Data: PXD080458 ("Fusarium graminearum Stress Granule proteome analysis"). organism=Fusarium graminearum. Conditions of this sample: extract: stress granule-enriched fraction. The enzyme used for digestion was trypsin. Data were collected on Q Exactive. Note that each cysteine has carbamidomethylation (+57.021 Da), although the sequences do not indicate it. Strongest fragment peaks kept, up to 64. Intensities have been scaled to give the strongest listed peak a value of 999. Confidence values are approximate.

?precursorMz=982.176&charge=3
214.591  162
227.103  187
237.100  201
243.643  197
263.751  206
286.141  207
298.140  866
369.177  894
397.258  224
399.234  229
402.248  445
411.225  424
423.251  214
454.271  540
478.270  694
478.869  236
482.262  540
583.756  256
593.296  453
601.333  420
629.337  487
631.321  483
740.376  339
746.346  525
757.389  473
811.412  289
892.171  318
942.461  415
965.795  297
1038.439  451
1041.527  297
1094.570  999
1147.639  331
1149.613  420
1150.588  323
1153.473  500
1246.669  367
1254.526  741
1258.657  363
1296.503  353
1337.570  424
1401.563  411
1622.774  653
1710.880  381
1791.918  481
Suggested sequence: APEALFQPSVLGLESGGIHVTTFN(+0.98)SIMK
Confidence: strong
Close rivals: none found
PTMs: deamidation on N24; Elemental formula: C133H210N32O41S; Backbone bonds with an ion: 9 of 27; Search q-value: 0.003; From protein: Uncharacterized protein (FUG_LOCUS421443, A0A2H3HM62); Protein positions: 257-284; Taxon: Gibberella zeae; Measured neutral mass: 2943.506 Da; Order taken from the database: A1-E3, P8-H19, T21-F23, S25-K28
Assignments: {"y4": 478.270, "y5": 593.296, "y8": 942.461, "y9": 1041.527, "y21++": 1094.570, "b3": 298.140, "b4": 369.177, "b5": 482.262, "b6": 629.337, "b7": 757.389, "a6": 601.333, "PE internal": 227.103, "PEAL internal": 411.225}